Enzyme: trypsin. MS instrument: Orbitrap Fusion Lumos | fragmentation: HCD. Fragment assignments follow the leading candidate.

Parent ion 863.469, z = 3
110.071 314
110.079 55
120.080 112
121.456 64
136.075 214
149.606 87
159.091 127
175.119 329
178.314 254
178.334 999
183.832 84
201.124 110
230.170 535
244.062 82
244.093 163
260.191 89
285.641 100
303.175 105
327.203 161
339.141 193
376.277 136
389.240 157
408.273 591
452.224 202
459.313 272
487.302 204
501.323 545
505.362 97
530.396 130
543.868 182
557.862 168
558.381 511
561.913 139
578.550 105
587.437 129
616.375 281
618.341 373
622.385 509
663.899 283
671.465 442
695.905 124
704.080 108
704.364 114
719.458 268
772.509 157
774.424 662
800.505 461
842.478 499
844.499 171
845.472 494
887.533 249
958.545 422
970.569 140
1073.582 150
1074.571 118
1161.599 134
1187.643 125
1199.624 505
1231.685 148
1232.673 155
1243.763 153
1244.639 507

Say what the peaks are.
175.119 -> y1 | 230.170 -> tag ion | 303.175 -> y2 | 459.313 -> b2 | 487.302 -> y4 | 530.396 -> a3 | 558.381 -> b3 | 618.341 -> y5 | 671.465 -> b4 | 772.509 -> a5 | 774.424 -> y7 | 800.505 -> b5 | 845.472 -> y8 | 887.533 -> b6 | 958.545 -> y9 | 970.569 -> b7-18 | 1073.582 -> y10 | 1187.643 -> y11 | 1231.685 -> b9 | 1244.639 -> y12

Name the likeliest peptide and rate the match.
TK[TMT6plex]VIESTQDLGNDLAGVMALQR
Estimated confidence: 99%

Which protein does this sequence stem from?
Spectrin beta chain, non-erythrocytic 1 (SPTBN1, Q01082), residues 975 to 996.